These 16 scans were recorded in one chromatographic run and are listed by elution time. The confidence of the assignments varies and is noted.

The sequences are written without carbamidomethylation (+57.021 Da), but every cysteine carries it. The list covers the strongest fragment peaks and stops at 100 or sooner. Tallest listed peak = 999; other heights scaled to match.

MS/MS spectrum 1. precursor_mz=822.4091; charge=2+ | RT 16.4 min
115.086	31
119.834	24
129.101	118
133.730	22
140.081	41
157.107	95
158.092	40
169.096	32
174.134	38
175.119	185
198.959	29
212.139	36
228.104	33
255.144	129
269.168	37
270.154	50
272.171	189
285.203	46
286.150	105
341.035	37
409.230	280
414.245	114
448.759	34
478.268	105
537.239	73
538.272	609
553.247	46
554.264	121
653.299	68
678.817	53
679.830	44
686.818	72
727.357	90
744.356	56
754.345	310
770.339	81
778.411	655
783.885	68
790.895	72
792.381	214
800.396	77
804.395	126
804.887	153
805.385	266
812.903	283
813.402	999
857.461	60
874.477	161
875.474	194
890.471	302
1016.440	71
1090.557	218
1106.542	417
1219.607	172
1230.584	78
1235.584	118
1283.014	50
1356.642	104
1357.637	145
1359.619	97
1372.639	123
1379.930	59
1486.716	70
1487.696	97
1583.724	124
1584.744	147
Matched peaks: none
Peptide candidates: none found

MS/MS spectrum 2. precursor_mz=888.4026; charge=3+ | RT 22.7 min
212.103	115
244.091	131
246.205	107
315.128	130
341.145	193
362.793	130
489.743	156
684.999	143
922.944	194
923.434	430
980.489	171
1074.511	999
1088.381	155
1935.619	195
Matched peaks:
  212.103 internal PN
  244.091 internal DQ
  315.128 b(3)+
  341.145 internal PNE
  922.944 y(17)++
  1074.511 y(10)+
Peptide candidates:
1. ADQETCLPNESETLPGDGRTDQTK via the M+1 peak, 0.50
2. ADQETCLPN[+0.9840]ESETLPGDGRTDQTK, 0.10
Either deamidation, or the instrument picked a heavier isotope.

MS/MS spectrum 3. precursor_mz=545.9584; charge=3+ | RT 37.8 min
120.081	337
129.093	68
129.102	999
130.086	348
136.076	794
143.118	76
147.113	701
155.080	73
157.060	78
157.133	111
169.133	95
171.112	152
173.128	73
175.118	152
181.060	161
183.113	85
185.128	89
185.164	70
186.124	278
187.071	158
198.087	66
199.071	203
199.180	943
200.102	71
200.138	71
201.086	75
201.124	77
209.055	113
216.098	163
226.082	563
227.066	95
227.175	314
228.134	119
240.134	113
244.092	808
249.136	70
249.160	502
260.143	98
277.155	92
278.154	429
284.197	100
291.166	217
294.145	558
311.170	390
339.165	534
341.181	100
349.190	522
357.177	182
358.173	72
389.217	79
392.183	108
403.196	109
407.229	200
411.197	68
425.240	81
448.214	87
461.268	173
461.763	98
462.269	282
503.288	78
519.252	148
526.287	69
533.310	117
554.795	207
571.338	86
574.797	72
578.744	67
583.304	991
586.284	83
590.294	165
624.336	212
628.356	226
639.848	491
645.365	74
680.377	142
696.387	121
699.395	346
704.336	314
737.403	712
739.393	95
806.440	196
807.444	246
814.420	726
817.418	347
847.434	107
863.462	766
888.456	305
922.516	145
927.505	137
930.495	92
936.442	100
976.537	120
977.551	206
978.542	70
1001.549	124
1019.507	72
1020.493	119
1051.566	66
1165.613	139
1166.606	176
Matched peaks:
  120.081 Imm-F
  129.102 y(1)-H2O+
  130.086 y(1)-NH3+
  147.113 y(1)+
  216.098 a(2)+
  226.082 b(2)-H2O+
  227.066 b(2)-NH3+
  228.134 internal LGG
  244.092 b(2)+
  260.143 y(2)-H2O+
  278.154 y(2)+
  284.197 internal LLG
  339.165 b(3)-H2O+
  349.190 y(3)+
  357.177 b(3)+
  389.217 internal GFAI
  461.763 y(9)++
  462.269 y(4)+
  526.287 y(10)++
  533.310 y(5)+
  554.795 y(11)++
  574.797 y(12)-NH3++
  583.304 y(12)++
  639.848 y(13)++
  680.377 y(6)+
  696.387 y(14)++
  737.403 y(7)+
  922.516 y(9)+
  1051.566 y(10)+
  1165.613 y(12)+
  1166.606 y(12)+ 13C
Peptide candidates:
1. ENLLGGEGKGFAIAMK via the M+1 peak, 0.99
Calculated monoisotopic mass: 1633.8498 Da; Intensity explained: 43%; Order not fixed by the main ion series: E1-N2, G8-K9

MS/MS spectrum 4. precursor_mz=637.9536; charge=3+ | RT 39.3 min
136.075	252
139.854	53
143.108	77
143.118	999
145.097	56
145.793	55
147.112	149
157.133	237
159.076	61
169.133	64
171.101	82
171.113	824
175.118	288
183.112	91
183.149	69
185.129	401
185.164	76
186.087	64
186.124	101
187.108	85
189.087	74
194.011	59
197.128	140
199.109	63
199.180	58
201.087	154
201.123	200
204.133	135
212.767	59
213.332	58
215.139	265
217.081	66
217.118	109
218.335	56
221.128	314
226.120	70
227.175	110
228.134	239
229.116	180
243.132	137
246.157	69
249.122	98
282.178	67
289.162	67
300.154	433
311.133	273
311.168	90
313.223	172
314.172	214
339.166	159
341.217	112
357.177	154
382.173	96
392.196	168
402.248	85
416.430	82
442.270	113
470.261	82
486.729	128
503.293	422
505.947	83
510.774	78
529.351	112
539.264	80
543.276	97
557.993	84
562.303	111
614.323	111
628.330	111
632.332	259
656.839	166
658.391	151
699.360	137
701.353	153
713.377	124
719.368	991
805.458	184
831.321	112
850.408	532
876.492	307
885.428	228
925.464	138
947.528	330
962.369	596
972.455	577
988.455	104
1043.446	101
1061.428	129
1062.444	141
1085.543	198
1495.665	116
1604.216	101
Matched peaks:
  175.118 y(1)+
  289.162 y(2)+
  402.248 y(3)+
  503.293 y(4)+
  614.323 y(5)-H2O+
  632.332 y(5)+
  701.353 y(6)-H2O+
  719.368 y(6)+
  850.408 y(7)+
  962.369 b(9)+
  1061.428 b(10)+
Peptide candidates:
1. MDGHSFTADVMSETLNR via the M+1 peak, 0.99
Calculated monoisotopic mass: 1909.8298 Da; Intensity explained: 22%; Order not fixed by the main ion series: M1-D9

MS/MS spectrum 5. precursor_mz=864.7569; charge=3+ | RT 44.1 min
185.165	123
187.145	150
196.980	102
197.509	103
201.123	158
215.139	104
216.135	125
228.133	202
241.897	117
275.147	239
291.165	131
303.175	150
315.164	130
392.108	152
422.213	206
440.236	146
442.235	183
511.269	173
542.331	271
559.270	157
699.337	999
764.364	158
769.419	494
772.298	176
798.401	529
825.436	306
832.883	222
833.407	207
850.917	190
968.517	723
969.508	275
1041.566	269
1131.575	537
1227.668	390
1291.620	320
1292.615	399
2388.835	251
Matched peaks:
  303.175 y(2)+
  440.236 y(3)+
  511.269 y(4)+
  699.337 y(6)+
  798.401 y(7)+
  968.517 y(9)+
  1041.566 b(11)+
  1131.575 y(10)+
  1291.620 y(11)+
  1292.615 y(11)+ 13C
Peptide candidates:
1. KAIADIAADTAMQCYGLVGMAHQR via the M+1 peak, 0.90
Calculated monoisotopic mass: 2590.2454 Da; Intensity explained: 44%; Order not fixed by the main ion series: K1-A11, M12-Q13, G16-L17, G19-M20, Q23-R24

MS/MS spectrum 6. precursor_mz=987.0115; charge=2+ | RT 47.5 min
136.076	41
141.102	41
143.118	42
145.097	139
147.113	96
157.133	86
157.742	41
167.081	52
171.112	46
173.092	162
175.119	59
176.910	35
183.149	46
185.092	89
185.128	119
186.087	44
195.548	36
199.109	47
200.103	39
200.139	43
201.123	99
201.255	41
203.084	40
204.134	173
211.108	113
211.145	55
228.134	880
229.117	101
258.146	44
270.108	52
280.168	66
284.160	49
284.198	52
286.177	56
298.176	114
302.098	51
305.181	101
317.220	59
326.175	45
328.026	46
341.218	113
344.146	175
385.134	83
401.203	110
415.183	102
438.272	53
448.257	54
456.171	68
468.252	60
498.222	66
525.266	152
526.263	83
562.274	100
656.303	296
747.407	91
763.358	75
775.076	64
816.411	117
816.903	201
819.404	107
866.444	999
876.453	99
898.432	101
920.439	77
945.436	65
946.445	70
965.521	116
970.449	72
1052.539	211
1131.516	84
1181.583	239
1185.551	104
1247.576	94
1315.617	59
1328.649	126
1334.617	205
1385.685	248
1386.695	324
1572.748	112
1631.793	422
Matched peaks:
  147.113 y(1)+
  200.139 a(2)+
  204.134 y(2)+
  211.108 b(2)-NH3+
  228.134 b(2)+
  280.168 internal IPS-H2O
  298.176 internal IPS
  317.220 y(3)+
  341.218 b(3)+
  438.272 b(4)+
  448.257 y(4)+
  747.407 y(7)+
  816.411 y(15)++
  876.453 y(8)+
  1247.576 y(11)+
  1334.617 y(12)+
  1631.793 y(15)+
Peptide candidates:
1. VQIPSISDQQEALDMIGK via the M+1 peak, 0.99
Calculated monoisotopic mass: 1970.9983 Da; Intensity explained: 29%; Order not fixed by the main ion series: V1-Q2, S5-I6, D8-Q10, A12-D14

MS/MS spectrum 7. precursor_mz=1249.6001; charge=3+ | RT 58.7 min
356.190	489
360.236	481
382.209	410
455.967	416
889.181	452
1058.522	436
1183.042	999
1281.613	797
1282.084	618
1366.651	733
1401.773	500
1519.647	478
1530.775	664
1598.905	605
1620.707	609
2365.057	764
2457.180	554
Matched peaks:
  356.190 b(4)+
  360.236 y(3)+
  382.209 internal VPQG
  1183.042 y(20)++
  1519.647 y(12)+
  1620.707 y(13)+
  2365.057 y(20)+
Peptide candidates:
1. GANLAEMTNLGLPVPQGFTITTEACTQYYEDGRK via the M+1 peak, 0.50
2. GANLAEMTN[+0.9840]LGLPVPQGFTITTEACTQYYEDGRK, 0.05
Either deamidation, or the instrument picked a heavier isotope.

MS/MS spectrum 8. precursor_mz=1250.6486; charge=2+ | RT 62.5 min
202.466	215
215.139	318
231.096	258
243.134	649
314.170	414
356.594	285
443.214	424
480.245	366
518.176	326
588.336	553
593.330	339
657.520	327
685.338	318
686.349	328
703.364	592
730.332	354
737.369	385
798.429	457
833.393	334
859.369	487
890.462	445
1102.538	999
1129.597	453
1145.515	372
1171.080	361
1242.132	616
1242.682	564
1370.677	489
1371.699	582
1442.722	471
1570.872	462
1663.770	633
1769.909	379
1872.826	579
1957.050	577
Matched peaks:
  215.139 a(2)+
  231.096 internal ET
  243.134 b(2)+
  314.170 b(3)+
  443.214 b(4)+
  588.336 y(5)+
  703.364 y(6)+
  730.332 b(7)+
  798.429 y(7)-H2O+
  859.369 b(8)+
  890.462 b(17)-NH3++
  1129.597 y(10)+
  1242.682 y(11)+
  1370.677 b(13)+
Peptide candidates:
1. IEAETGEEAAQKLAELLDKDNVL via the M+1 peak, 0.90
Calculated monoisotopic mass: 2498.2752 Da; Intensity explained: 41%; Order not fixed by the main ion series: I1-E2, T5-E7, A9-K12, A14-L17, K19-L23

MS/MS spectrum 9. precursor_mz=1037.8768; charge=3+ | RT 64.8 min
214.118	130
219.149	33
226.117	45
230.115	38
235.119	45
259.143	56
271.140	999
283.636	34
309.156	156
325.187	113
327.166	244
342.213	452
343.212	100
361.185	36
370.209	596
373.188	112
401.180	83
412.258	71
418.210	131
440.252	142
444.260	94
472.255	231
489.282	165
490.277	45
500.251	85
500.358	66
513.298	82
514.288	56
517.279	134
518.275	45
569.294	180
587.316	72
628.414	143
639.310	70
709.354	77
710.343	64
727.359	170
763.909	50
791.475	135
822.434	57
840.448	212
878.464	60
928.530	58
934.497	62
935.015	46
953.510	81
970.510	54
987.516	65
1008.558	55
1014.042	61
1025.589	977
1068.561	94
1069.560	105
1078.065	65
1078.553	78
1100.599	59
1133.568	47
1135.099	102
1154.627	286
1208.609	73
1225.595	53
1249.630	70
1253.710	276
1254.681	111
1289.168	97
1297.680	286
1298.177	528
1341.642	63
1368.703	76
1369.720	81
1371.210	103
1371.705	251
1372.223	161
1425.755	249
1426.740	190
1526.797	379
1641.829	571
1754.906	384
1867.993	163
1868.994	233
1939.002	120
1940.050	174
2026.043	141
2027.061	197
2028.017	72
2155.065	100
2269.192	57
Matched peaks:
  214.118 internal VN
  230.115 internal TQ
  235.119 internal PH
  271.140 b(3)+
  309.156 internal PTQ-H2O
  327.166 internal PTQ
  342.213 a(4)+
  361.185 internal NVF
  370.209 b(4)+
  440.252 internal PTQI
  489.282 a(5)+
  500.251 b(5)-NH3+
  500.358 y(4)+
  513.298 y(8)++
  517.279 b(5)+
  569.294 internal PTQIE
  628.414 y(5)+
  763.909 y(13)++
  791.475 y(6)+
  928.530 y(7)+
  934.497 y(16)++
  1008.558 y(8)-NH3+
  1025.589 y(8)+
  1069.560 y(19)-NH3++
  1078.065 y(19)++
  1154.627 y(9)+
  1253.710 y(10)+
  1289.168 y(23)-NH3++
  1297.680 y(23)++
  1298.177 y(23)++ 13C
  1368.703 y(11)+
  1371.210 y(24)++
  1371.705 y(24)++ 13C
  1425.755 y(12)+
  1526.797 y(13)+
  1641.829 y(14)+
  1754.906 y(15)+
  1867.993 y(16)+
  1868.994 y(16)+ 13C
  1939.002 y(17)+
  2026.043 y(18)+
  2027.061 y(18)+ 13C
  2155.065 y(19)+
Peptide candidates:
1. GVNVFPTQIESALLDTGDVEPHYQLIVR via the M+1 peak, 0.70
2. GVNVFPTQ[+0.9840]IESALLDTGDVEPHYQLIVR, 0.25
Either deamidation, or the instrument picked a heavier isotope.

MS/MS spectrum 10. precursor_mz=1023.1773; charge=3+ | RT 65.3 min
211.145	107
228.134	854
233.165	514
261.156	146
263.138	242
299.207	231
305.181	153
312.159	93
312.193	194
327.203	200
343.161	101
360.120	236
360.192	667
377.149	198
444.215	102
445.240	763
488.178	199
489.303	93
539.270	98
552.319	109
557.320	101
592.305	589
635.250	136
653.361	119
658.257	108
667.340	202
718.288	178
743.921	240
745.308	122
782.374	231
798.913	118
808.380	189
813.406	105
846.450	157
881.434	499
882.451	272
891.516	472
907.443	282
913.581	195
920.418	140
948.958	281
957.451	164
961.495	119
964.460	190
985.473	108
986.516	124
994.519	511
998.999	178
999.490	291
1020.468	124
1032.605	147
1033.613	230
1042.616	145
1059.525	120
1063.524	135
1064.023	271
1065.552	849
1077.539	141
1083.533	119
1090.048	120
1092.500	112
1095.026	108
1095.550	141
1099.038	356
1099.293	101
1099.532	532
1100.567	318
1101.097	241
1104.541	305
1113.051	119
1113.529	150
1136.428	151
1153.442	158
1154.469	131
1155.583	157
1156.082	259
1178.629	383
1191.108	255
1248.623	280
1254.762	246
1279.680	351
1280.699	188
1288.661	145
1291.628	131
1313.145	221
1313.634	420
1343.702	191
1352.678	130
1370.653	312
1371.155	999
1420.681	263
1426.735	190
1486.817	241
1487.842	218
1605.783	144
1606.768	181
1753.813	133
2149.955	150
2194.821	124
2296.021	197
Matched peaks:
  228.134 b(3)+
  261.156 y(2)+
  299.207 a(4)+
  327.203 b(4)+
  445.240 y(4)+
  592.305 y(5)+
  798.913 y(14)++
  808.380 y(7)+
  907.443 y(8)+
  998.999 b(20)++
  1063.524 y(19)++
  1064.023 y(19)++ 13C
  1090.048 y(20)-H2O++
  1099.038 y(20)++
  1099.532 y(20)++ 13C
  1155.583 y(21)++
  1156.082 y(21)++ 13C
  1191.108 y(22)++
  1248.623 y(23)++
  1313.145 y(24)++
  1370.653 y(25)++
  1371.155 y(25)++ 13C
Peptide candidates:
1. GGLVDEDALAEALESDRLAAYVTDFPSNK via the M+1 peak, 0.90
Calculated monoisotopic mass: 3065.4829 Da; Intensity explained: 32%; Order not fixed by the main ion series: G1-L3, E11-S15, D16-A20, T23-D24, P26-S27, N28-K29

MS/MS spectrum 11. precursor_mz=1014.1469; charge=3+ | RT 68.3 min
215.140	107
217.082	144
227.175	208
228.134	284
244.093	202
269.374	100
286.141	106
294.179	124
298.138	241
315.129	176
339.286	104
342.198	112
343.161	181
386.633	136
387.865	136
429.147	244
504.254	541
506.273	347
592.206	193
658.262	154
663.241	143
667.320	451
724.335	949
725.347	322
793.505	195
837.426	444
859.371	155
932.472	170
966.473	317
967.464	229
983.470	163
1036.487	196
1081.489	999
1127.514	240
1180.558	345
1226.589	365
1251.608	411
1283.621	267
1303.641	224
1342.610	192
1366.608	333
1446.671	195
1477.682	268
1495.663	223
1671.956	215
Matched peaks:
  217.082 b(2)+
  228.134 internal VQ
  244.093 internal QD
  286.141 internal DAV
  298.138 b(3)-H2O+
  315.129 internal QDA
  343.161 internal VQD
  504.254 y(4)+
  667.320 y(5)+
  724.335 y(6)+
  837.426 y(7)+
  966.473 y(8)+
  1081.489 y(9)+
  1127.514 b(9)+
  1180.558 y(10)+
  1226.589 b(10)+
  1251.608 y(11)+
  1283.621 b(11)+
  1366.608 y(12)+
  1446.671 b(12)+
  1477.682 y(13)-NH3+
Peptide candidates:
1. DTVYYDKELVGYVQDAVDELGYSNQR via the M+1 peak, 0.85
2. DTVYYDKELVGYVQ[+0.9840]DAVDELGYSNQR, 0.10
Either deamidation, or the instrument picked a heavier isotope.
Calculated monoisotopic mass: 3038.4145 Da; Intensity explained: 63%; Order not fixed by the main ion series: D1-T2, V3-L9, V13-Q14, S23-R26

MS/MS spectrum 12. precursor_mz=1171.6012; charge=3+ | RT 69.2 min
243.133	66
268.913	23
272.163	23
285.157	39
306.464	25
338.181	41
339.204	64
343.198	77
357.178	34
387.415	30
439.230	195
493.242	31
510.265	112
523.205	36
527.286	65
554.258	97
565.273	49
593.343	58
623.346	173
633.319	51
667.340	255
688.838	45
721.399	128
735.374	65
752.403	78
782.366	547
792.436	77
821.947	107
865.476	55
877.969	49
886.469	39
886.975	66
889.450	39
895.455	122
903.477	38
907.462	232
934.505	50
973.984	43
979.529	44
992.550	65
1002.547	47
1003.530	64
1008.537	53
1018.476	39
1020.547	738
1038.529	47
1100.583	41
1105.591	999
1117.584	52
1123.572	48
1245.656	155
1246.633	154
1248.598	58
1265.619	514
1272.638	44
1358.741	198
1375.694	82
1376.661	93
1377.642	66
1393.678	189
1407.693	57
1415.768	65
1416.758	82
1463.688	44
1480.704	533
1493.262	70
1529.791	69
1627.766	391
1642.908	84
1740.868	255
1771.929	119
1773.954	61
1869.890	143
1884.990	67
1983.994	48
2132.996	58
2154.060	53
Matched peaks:
  243.133 internal LE
  285.157 internal LGN
  338.181 y(2)+
  339.204 internal LPQ
  343.198 b(4)+
  357.178 internal NLE
  439.230 y(3)+
  510.265 internal PQLGN
  554.258 y(4)+
  593.343 b(6)+
  623.346 internal PQLGNL
  633.319 y(10)++
  667.340 y(5)+
  688.838 y(11)-NH3++
  721.399 b(7)+
  782.366 y(6)+
  792.436 b(8)+
  821.947 b(16)++
  877.969 b(17)-NH3++
  886.469 b(17)++
  886.975 b(17)++ 13C
  889.450 b(9)-H2O+
  895.455 y(7)+
  907.462 b(9)+
  934.505 b(18)-NH3++
  992.550 a(10)+
  1002.547 b(10)-H2O+
  1003.530 b(10)-NH3+
  1008.537 y(8)+
  1020.547 b(10)+
  1100.583 b(11)-NH3+
  1105.591 y(9)+
  1117.584 b(11)+
  1245.656 b(12)+
  1246.633 y(21)++
  1248.598 y(10)-NH3+
  1265.619 y(10)+
  1358.741 b(13)+
  1376.661 y(11)-NH3+
  1393.678 y(11)+
  1415.768 b(14)+
  1463.688 y(12)-NH3+
  1480.704 y(12)+
  1529.791 b(15)+
  1627.766 y(13)+
  1642.908 b(16)+
  1740.868 y(14)+
  1771.929 b(17)+
  1869.890 y(15)+
  1884.990 b(18)+
  2154.060 y(18)+
Peptide candidates:
1. GTALIHQADLPQLGNLELFSQCPLIDLDTYR via the M+1 peak, 0.99
Calculated monoisotopic mass: 3510.7817 Da; Intensity explained: 86%; Order not fixed by the main ion series: G1-L4, I5-H6, Y30-R31

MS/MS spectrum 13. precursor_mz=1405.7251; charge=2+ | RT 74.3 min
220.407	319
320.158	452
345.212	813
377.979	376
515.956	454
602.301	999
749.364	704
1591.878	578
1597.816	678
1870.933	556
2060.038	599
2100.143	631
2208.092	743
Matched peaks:
  320.158 b(3)+
  345.212 y(3)+
  602.301 y(5)+
  749.364 y(6)+
  1597.816 y(14)+
Peptide candidates:
1. GVYFIFDKEIGDLVHN[+0.9840]VIFPCPTK via the M+1 peak, 0.55
2. GVYFIFDKEIGDLVHNVIFPCPTK via the M+2 peak, 0.05
Either deamidation, or the instrument picked a heavier isotope.

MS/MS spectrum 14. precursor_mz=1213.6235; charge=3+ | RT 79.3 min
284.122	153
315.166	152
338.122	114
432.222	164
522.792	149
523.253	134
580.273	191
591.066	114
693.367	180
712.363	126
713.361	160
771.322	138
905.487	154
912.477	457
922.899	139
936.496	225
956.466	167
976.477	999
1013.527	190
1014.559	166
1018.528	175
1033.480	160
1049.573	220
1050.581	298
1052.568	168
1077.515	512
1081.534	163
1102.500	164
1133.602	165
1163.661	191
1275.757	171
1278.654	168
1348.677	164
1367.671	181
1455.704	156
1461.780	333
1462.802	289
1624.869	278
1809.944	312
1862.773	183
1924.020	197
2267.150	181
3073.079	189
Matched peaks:
  284.122 internal PDA
  315.166 internal KDA
  432.222 y(4)+
  905.487 y(16)++
  936.496 y(8)+
  1018.528 b(9)+
  1049.573 y(9)+
  1050.581 y(9)+ 13C
  1133.602 y(20)++
  1275.757 y(11)+
  1367.671 y(25)++
  1461.780 y(13)+
  1624.869 y(14)+
  1809.944 y(16)+
Peptide candidates:
1. KTSVINFNNPDAAVEN[+0.9840]LGQYGELLLQTFKDAAR via the M+1 peak, 0.75
2. KTSVINFNNPDAAVENLGQYGELLLQTFKDAAR via the M+2 peak, 0.10
Either deamidation, or the instrument picked a heavier isotope.

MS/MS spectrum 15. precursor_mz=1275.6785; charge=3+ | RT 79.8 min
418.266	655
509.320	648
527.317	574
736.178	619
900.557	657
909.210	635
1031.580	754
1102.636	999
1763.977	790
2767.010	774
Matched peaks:
  418.266 y(4)+
  527.317 b(6)+
  900.557 y(9)+
  1031.580 y(10)+
  1102.636 y(11)+
Peptide candidates:
1. GLAATITLSGLAGGHSGDAIDQFGLNANVAMGQILATIGK via the M+1 peak, 0.55

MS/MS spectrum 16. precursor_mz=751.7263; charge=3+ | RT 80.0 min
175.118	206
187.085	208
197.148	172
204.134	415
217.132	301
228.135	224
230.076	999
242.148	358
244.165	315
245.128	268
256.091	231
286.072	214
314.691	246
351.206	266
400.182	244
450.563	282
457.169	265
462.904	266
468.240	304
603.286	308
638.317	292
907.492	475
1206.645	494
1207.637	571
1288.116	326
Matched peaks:
  204.134 y(2)+
  230.076 b(2)+
  242.148 internal LGA
  351.206 y(3)+
  400.182 b(4)+
  638.317 b(7)-NH3+
  907.492 y(8)+
  1206.645 y(11)+
Peptide candidates:
1. DNLGAIAPFFGELNDLTLFGK via the M+1 peak, 0.90
Calculated monoisotopic mass: 2251.1525 Da; Intensity explained: 43%; Order not fixed by the main ion series: D1-N2, L3-G4, A5-F10, G11-L13, N14-L18, G20-K21

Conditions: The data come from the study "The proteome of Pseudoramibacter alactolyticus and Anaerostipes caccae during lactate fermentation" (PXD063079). The study covers Anaerostipes caccae and Pseudoramibacter alactolyticus. Protease: trypsin. The spectra come from Q Exactive, and fragmentation was by HCD.